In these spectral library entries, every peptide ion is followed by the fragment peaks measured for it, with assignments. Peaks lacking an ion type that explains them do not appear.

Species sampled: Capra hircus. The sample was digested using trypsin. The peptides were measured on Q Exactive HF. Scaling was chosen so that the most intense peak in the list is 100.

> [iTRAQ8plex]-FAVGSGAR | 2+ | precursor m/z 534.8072
112.087 = 23 [immonium R-NH3]
158.092 = 47 [y1-NH3]
175.119 = 100 [y1]
184.072 = 10 [internal GSG-H2O]
202.083 = 8 [internal GSG]
229.130 = 17 [y2-NH3]
273.120 = 18 [internal GSGA]
286.151 = 30 [y3-NH3]
303.177 = 14 [y3]
373.183 = 15 [y4-NH3]
390.211 = 14 [y4]
424.284 = 21 [a1]
430.204 = 36 [y5-NH3]
447.231 = 64 [y5]
452.278 = 71 [b1]
495.324 = 9 [a2]
523.314 = 61 [b2]
529.277 = 13 [y6-NH3]
546.300 = 44 [y6]
600.310 = 9 [y7-NH3]
617.336 = 90 [y7]
622.380 = 16 [b3]
679.404 = 11 [b4]
823.456 = 9 [b6]
Confidence: confident, 99%

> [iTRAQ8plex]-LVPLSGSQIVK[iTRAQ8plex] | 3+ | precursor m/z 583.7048
101.071 = 13 [immonium Q]
145.061 = 7 [internal SG]
183.149 = 12 [internal PL-CO]
198.088 = 3 [internal SQ-H2O]
211.144 = 7 [internal PL]
214.083 = 3 [internal SGS-H2O]
216.098 = 7 [internal SQ]
232.093 = 2 [internal SGS]
280.166 = 7 [internal PLS-H2O]
298.177 = 7 [internal PLS]
390.297 = 7 [a1]
418.293 = 67 [b1]
451.314 = 43 [y1]
489.366 = 10 [a2]
517.361 = 100 [b2]
550.382 = 41 [y2]
663.467 = 11 [y3]
699.502 = 3 [a4]
727.498 = 11 [b4]
774.497 = 2 [y4-NH3]
814.531 = 5 [b5]
871.550 = 3 [b6]
940.574 = 4 [b7-H2O]
958.579 = 4 [b7]
1068.635 = 3 [b8-H2O]
1086.645 = 6 [b8]
Confidence: confident, 99%

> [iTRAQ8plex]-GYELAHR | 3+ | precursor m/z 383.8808
102.055 = 37 [immonium E]
110.071 = 45 [immonium H]
136.076 = 100 [immonium Y]
156.592 = 6 [y2(2+)]
158.094 = 9 [y1-NH3]
175.119 = 44 [y1]
209.104 = 11 [internal AH]
294.167 = 4 [y2-H2O]
295.152 = 9 [y2-NH3]
312.178 = 16 [y2]
362.231 = 79 [b1]
496.298 = 20 [y4]
497.300 = 28 [a2]
525.295 = 15 [b2]
625.347 = 10 [y5]
654.339 = 10 [b3]
Confidence: probable, 95%

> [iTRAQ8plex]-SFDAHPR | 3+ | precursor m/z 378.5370
110.071 = 100 [immonium H]
112.087 = 5 [immonium R-NH3]
158.094 = 6 [y1-NH3]
175.119 = 42 [y1]
181.108 = 8 [internal AH-CO]
205.119 = 11 [y3(2+)]
209.104 = 15 [internal AH]
235.118 = 5 [internal HP]
240.638 = 3 [y4(2+)]
254.163 = 5 [y2-H2O]
255.145 = 22 [y2-NH3]
263.105 = 5 [internal FD]
272.172 = 75 [y2]
324.130 = 7 [internal DAH]
392.242 = 27 [b1]
409.231 = 11 [y3]
480.268 = 26 [y4]
511.314 = 4 [a2]
521.299 = 2 [b2-H2O]
539.310 = 4 [b2]
595.296 = 13 [y5]
654.336 = 23 [b3]
742.367 = 2 [y6]
Confidence: confident, 99%

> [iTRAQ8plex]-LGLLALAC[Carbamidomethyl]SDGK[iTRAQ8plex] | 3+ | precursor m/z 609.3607
133.043 = 47 [immonium C(cam)]
418.298 = 34 [b1]
451.315 = 55 [y1]
475.316 = 55 [b2]
508.337 = 56 [y2]
560.403 = 32 [a3]
588.397 = 100 [b3]
701.483 = 60 [b4]
772.524 = 84 [b5]
Confidence: confident, 99%